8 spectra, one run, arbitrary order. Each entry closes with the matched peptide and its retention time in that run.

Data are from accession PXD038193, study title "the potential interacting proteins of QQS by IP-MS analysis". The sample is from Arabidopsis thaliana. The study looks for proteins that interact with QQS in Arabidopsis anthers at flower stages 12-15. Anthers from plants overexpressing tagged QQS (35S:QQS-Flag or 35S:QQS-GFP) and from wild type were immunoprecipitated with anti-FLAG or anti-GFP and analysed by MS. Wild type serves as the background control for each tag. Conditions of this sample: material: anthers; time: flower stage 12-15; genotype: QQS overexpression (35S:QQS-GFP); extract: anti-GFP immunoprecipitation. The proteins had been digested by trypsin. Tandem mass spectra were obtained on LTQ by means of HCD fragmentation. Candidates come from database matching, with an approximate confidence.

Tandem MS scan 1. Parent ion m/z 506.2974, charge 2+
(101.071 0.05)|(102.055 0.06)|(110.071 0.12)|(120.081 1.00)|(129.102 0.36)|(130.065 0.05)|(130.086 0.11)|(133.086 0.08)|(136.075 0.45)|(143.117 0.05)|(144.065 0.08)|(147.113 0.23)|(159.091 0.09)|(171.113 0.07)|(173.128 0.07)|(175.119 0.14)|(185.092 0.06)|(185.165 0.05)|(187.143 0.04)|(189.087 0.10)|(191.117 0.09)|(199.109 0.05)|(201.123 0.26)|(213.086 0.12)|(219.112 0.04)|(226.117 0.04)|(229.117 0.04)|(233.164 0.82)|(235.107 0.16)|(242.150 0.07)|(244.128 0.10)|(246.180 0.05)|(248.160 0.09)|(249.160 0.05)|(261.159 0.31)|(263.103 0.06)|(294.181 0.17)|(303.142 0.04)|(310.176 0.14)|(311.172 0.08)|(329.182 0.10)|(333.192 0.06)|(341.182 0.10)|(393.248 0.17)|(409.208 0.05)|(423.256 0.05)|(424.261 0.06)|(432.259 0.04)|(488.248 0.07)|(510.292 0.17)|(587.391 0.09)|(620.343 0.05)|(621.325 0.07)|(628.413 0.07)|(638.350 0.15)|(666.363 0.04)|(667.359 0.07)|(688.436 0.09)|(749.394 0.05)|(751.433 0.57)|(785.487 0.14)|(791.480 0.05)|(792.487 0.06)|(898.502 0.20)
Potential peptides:
1) LFLQSLYK 99%
Fragment ions: {"y1+": 147.113, "y2+": 310.176, "y3+": 423.256, "y4+": 510.292, "y5+": 638.350, "y6+": 751.433, "y7+": 898.502, "b2+": 261.159, "y1-H2O+": 129.102, "y1-NH3+": 130.086, "y5-H2O+": 620.343, "y5-NH3+": 621.325, "a2+": 233.164, "internal SL-CO": 173.128, "internal SL": 201.123, "internal LQ": 242.150, "internal LQS-H2O": 311.172, "internal LQS": 329.182, "immonium Q": 101.071, "immonium F": 120.081, "immonium Y": 136.075}
Elution time: 43.0 minutes

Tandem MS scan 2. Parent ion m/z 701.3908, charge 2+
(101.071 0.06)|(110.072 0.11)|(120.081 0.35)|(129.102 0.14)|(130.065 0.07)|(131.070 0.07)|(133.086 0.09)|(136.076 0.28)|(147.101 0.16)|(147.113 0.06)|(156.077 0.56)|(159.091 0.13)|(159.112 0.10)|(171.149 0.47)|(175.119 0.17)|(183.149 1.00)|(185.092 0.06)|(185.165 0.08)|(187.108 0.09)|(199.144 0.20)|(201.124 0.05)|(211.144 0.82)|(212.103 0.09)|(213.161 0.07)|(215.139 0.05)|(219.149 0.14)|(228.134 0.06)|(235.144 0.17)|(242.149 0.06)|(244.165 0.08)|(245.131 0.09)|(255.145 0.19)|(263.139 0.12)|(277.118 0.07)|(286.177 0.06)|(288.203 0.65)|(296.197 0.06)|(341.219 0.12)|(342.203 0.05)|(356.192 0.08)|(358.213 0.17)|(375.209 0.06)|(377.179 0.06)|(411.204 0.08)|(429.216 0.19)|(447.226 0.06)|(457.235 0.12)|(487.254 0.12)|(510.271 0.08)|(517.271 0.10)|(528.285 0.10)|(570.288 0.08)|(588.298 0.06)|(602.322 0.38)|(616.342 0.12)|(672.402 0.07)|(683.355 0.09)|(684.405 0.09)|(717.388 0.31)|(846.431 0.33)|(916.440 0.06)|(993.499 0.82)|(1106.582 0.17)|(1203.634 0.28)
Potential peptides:
1) VVPLFETVNDLR 99%
Fragment ions: {"y1+": 175.119, "y2+": 288.203, "y4+": 517.271, "y5+": 616.342, "y6+": 717.388, "y7+": 846.431, "y8+": 993.499, "y9+": 1106.582, "y10+": 1203.634, "y10++": 602.322, "b2+": 199.144, "b3+": 296.197, "a2+": 171.149, "internal PLF": 358.213, "internal PLFE": 487.254, "internal PLFET": 588.298, "immonium F": 120.081}
Elution time: 50.6 minutes

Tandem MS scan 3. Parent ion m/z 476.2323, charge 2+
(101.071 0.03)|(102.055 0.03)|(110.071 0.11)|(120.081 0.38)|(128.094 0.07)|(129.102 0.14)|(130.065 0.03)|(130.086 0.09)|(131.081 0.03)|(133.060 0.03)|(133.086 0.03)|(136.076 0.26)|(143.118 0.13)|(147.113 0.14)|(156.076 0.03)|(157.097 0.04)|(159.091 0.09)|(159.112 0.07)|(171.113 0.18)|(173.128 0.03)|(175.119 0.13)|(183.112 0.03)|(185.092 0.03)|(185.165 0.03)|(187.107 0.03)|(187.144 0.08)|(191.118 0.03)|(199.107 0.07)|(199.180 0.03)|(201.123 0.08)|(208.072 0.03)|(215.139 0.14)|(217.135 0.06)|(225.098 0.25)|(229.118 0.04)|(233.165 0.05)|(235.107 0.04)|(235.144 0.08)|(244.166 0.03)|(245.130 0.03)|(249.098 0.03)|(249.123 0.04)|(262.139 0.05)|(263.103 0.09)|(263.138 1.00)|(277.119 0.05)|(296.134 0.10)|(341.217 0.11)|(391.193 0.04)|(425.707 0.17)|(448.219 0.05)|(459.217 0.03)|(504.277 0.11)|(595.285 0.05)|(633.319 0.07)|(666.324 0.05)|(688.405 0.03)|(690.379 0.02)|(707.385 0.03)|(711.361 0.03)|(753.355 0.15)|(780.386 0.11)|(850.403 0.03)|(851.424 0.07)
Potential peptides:
1) TPSAFWDK 99%
Fragment ions: {"y1+": 147.113, "y2+": 262.139, "y3+": 448.219, "y4+": 595.285, "y5+": 666.324, "y6+": 753.355, "y7+": 850.403, "y7++": 425.707, "b2+": 199.107, "y1-H2O+": 129.102, "y1-NH3+": 130.086, "a2+": 171.113, "immonium F": 120.081, "immonium W": 159.091}
Elution time: 25.8 minutes

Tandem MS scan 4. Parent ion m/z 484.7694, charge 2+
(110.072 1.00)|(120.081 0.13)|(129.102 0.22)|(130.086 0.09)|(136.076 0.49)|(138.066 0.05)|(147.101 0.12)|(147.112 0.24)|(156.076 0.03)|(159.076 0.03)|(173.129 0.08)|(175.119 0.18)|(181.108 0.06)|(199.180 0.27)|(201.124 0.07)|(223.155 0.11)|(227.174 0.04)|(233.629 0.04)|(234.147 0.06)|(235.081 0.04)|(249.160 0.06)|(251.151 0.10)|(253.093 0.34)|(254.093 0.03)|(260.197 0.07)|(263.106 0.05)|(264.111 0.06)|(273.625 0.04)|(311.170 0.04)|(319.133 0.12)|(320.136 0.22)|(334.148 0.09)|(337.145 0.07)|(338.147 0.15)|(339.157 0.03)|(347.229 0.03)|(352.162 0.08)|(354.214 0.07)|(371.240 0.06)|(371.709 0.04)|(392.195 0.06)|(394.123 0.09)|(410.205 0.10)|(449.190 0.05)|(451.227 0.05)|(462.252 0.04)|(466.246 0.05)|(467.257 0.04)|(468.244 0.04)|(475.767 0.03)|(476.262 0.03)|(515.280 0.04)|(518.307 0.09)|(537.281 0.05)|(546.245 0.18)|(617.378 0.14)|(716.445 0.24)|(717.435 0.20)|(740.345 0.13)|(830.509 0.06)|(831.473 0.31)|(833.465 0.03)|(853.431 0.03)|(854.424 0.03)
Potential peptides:
1) HDVVFPVR 99%
Fragment ions: {"y1+": 175.119, "y3+": 371.240, "y4+": 518.307, "y5+": 617.378, "y6+": 716.445, "y7+": 831.473, "b2+": 253.093, "b3+": 352.162, "b4+": 451.227, "y3-NH3+": 354.214, "b2-H2O+": 235.081, "b3-H2O+": 334.148, "precursor-H2O++": 475.767, "immonium H": 110.072, "immonium F": 120.081}
Elution time: 21.5 minutes

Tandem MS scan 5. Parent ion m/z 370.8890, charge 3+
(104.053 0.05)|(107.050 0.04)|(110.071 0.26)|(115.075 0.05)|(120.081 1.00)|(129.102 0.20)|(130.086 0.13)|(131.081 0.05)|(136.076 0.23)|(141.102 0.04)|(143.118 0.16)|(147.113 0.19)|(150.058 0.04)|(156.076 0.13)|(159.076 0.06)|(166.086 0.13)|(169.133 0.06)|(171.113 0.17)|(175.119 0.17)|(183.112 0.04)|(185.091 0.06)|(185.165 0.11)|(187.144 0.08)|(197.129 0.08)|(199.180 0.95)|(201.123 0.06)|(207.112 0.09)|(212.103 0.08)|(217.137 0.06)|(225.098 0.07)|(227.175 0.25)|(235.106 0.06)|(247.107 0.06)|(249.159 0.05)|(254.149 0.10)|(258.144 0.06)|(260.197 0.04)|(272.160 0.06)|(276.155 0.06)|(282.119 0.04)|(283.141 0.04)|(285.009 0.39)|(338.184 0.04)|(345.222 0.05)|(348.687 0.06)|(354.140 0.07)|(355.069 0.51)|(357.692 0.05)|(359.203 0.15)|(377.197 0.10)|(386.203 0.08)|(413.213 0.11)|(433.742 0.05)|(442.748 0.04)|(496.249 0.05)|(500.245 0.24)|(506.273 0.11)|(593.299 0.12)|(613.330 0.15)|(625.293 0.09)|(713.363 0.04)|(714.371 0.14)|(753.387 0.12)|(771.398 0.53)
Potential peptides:
1) LLIGTLSHEK 99%
Fragment ions: {"y1+": 147.113, "y2+": 276.155, "y3+": 413.213, "y3++": 207.112, "y4+": 500.245, "y5+": 613.330, "y6+": 714.371, "y6++": 357.692, "y7+": 771.398, "y7++": 386.203, "y8++": 442.748, "b2+": 227.175, "y1-H2O+": 129.102, "y1-NH3+": 130.086, "y2-H2O+": 258.144, "y6-H2O++": 348.687, "y7-H2O+": 753.387, "y7-H2O++": 377.197, "y8-H2O++": 433.742, "a2+": 199.180, "internal GT-CO": 131.081, "internal IG-CO": 143.118, "internal GT": 159.076, "internal IG": 171.113, "internal LS-H2O": 183.112, "internal LS": 201.123, "internal SH": 225.098, "internal IGT-H2O": 254.149, "internal IGT": 272.160, "internal LSH": 338.184, "internal SHE": 354.140, "immonium H": 110.071}
Elution time: 24.2 minutes

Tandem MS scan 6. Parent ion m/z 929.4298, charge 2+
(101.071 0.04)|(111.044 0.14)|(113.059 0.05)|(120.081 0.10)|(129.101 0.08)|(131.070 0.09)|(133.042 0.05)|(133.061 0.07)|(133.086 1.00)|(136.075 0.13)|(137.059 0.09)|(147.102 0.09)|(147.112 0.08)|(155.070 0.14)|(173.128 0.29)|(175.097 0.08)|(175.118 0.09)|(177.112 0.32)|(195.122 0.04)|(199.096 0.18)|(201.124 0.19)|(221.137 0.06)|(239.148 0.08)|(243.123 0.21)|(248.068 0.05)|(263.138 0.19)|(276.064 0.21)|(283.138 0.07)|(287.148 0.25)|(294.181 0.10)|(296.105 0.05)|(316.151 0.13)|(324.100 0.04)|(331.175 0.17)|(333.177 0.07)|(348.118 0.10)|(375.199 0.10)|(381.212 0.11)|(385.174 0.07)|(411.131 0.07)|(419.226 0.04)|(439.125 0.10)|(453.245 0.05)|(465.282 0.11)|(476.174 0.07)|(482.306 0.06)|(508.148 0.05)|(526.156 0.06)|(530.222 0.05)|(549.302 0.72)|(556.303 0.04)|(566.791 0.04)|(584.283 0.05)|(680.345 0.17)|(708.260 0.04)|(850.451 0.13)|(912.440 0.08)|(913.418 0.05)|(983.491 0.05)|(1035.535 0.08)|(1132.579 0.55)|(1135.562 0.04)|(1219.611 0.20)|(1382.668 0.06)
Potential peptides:
1) TVDC[Carbamidomethyl]YSPGQGLMPASFK 99%
Fragment ions: {"y1+": 147.112, "y2+": 294.181, "y3+": 381.212, "y5+": 549.302, "y6+": 680.345, "y8+": 850.451, "y10+": 1035.535, "y11+": 1132.579, "y11++": 566.791, "y12+": 1219.611, "y13+": 1382.668, "b2+": 201.124, "b3+": 316.151, "b4+": 476.174, "y1-H2O+": 129.101, "b6-H2O+": 708.260, "a2+": 173.128, "internal PGQ": 283.138, "internal C[Carbamidomethyl]YS": 411.131, "internal DC[Carbamidomethyl]Y": 439.125, "internal PGQGL": 453.245, "internal DC[Carbamidomethyl]YS": 526.156, "internal PGQGLM": 584.283, "immonium Q": 101.071, "immonium F": 120.081, "immonium C(cam)": 133.042, "immonium Y": 136.075}
Elution time: 40.9 minutes

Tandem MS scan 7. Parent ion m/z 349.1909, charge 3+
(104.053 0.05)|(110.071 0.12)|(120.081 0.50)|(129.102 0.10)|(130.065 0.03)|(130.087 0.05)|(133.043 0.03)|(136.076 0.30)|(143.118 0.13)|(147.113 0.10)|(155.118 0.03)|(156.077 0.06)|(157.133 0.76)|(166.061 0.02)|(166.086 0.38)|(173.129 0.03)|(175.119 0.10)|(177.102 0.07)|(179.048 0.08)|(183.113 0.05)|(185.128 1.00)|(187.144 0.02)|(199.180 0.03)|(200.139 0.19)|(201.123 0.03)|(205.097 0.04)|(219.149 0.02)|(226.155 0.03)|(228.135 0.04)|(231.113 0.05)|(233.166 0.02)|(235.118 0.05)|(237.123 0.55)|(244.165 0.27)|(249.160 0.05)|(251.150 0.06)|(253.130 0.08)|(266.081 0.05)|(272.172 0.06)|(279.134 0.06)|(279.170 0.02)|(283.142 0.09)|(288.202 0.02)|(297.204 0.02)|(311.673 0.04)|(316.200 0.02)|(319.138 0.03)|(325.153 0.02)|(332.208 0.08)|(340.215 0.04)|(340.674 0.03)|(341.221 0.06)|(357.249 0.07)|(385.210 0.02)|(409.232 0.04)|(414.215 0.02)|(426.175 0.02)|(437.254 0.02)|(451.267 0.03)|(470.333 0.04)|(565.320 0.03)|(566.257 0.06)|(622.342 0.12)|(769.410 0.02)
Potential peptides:
1) IYFGGVHPR 99%
Fragment ions: {"y1+": 175.119, "y2+": 272.172, "y3+": 409.232, "y5+": 565.320, "y6+": 622.342, "y6++": 311.673, "y7+": 769.410, "y7++": 385.210, "a2+": 249.160, "immonium H": 110.071, "immonium F": 120.081, "immonium Y": 136.076}
Elution time: 21.9 minutes

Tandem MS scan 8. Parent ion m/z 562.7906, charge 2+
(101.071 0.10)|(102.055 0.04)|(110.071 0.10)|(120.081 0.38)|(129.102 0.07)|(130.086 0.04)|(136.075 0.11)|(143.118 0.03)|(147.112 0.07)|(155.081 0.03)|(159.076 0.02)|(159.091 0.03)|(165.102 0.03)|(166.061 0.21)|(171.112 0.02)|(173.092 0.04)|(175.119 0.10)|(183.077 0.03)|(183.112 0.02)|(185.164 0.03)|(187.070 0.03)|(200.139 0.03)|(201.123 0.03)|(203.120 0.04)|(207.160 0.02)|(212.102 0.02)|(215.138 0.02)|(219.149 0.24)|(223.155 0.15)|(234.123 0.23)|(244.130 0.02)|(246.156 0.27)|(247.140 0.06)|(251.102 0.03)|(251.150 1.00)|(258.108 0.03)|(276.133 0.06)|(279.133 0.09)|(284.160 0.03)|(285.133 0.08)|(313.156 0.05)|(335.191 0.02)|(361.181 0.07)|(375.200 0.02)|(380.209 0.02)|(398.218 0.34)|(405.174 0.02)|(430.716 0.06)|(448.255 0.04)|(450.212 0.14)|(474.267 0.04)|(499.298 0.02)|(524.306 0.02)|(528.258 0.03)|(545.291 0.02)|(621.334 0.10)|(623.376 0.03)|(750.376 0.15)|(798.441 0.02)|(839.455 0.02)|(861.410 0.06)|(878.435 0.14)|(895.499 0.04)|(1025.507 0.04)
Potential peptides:
1) VFQEFIDAR 99%
Fragment ions: {"y1+": 175.119, "y2+": 246.156, "y3+": 361.181, "y4+": 474.267, "y5+": 621.334, "y6+": 750.376, "y7+": 878.435, "y8+": 1025.507, "b2+": 247.140, "b3+": 375.200, "y7-H2O++": 430.716, "b7-H2O+": 861.410, "a2+": 219.149, "internal FQE": 405.174, "immonium Q": 101.071, "immonium E": 102.055, "immonium F": 120.081}
Elution time: 34.2 minutes